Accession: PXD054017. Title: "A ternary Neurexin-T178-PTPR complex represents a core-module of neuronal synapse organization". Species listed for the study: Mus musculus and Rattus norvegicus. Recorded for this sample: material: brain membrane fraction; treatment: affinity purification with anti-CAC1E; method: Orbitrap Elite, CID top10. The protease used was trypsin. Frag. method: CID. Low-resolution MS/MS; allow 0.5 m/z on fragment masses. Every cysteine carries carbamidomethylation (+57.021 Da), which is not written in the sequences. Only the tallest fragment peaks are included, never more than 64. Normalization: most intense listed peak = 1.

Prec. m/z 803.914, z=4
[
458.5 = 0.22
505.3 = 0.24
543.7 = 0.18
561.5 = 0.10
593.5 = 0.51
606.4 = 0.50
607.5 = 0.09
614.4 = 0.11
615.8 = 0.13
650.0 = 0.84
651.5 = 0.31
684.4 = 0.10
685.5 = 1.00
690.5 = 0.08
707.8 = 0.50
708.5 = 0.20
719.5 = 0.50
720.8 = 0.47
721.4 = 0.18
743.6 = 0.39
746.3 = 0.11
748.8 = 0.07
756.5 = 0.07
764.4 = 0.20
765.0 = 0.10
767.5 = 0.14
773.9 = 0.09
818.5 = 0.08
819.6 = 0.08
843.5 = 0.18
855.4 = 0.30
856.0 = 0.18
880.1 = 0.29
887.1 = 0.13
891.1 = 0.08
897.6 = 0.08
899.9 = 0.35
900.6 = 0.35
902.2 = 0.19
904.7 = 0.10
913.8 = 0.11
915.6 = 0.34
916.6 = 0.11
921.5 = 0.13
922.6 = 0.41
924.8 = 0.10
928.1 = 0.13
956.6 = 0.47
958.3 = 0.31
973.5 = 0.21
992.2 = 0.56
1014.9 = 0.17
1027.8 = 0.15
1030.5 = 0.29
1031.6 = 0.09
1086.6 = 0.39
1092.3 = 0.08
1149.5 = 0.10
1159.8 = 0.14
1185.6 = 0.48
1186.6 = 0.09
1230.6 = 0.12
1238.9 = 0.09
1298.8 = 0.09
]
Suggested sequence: YFEM[Oxidation]CILLVIAASSIALAAEDPVLTNSER
Certainty: 99%
Formula: C142H230N34O46S2
Monoisotopic mass: 3211.6145 Da
Explained intensity: 50%
Measured neutral mass: 3211.627 Da
Order not fixed by the main ion series: Y1-L7, S14-I15, N26-R29
Ions assigned: b18++ 992.2, y5 606.4, y6 719.5, b9 1185.6, b17++ 956.6, y18++ 922.6, y14++ 743.6, b8 1086.6, b16++ 899.9, y8 915.6, y12++ 651.5, y19++ 958.3, y9 1030.5, y4 505.3, y8++ 458.5, b7 973.5, y16++ 843.5, y20++ 1014.9, b19++ 1027.8, y17++ 887.1, y11 1230.6, y8 iso1 916.6, y9 iso1 1031.6, b9 iso1 1186.6, y5 iso1 607.5, b10 1298.8, b20++ 1092.3, b16-H2O++ 891.1, y7 818.5